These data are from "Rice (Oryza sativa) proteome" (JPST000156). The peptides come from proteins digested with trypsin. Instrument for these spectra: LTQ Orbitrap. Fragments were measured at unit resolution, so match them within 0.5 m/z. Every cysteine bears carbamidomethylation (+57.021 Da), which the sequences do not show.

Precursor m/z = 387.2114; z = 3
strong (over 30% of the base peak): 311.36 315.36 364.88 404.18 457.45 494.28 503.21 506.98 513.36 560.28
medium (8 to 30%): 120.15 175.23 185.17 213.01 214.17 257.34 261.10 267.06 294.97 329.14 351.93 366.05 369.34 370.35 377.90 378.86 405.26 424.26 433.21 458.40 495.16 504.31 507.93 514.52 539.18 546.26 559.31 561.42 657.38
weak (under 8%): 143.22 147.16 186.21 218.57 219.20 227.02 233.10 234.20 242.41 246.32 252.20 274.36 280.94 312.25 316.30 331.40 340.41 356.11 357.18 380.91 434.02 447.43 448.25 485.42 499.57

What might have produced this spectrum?
FVHCIVWAK
Confidence: 90%
Next best: none close

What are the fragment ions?
120.15 → Imm-F
147.16 → y1
219.20 → a2
252.20 → y4^2+
329.14 → b5^2+
378.86 → b6^2+
404.18 → y3
405.26 → y3 iso1
457.45 → y7^2+
503.21 → y4
504.31 → y4 iso1
506.98 → y8^2+
657.38 → b5

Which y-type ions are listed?
y1, y3, y4, y7 and y8.

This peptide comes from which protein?
SUMO-activating enzyme subunit (OsJ_24922, B9FY56), residues 182 to 190; the same sequence is also encoded elsewhere (other genes: 1).

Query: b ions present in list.
b5 and b6.